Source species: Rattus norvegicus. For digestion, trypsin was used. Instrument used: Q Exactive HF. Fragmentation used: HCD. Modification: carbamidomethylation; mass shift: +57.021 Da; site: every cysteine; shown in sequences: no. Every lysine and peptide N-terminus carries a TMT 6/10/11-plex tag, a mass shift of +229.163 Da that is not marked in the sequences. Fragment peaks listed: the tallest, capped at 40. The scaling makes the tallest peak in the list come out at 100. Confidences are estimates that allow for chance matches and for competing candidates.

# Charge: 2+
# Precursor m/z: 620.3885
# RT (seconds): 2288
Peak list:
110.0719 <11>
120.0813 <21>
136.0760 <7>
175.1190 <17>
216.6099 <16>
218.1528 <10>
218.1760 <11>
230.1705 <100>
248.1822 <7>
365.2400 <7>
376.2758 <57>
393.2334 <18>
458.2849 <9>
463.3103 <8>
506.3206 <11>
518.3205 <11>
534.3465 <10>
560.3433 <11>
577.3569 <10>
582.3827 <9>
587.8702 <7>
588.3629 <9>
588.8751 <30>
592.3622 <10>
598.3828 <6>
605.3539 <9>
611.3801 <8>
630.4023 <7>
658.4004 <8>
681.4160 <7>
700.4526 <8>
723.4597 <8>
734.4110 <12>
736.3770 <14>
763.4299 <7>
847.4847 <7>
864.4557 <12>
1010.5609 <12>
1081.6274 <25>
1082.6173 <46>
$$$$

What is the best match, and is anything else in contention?
TSVLFSK [highly likely, 95%]

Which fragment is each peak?
120.08: imm(F) | 230.17: tag ion | 376.28: y1 | 463.31: y2 | 592.36: y3-H2O | 611.38: parent-H2O++ | 630.40: b4 | 723.46: y4

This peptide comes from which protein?
RCG56048 (Brpf1, A6IBQ0), residues 888 to 894.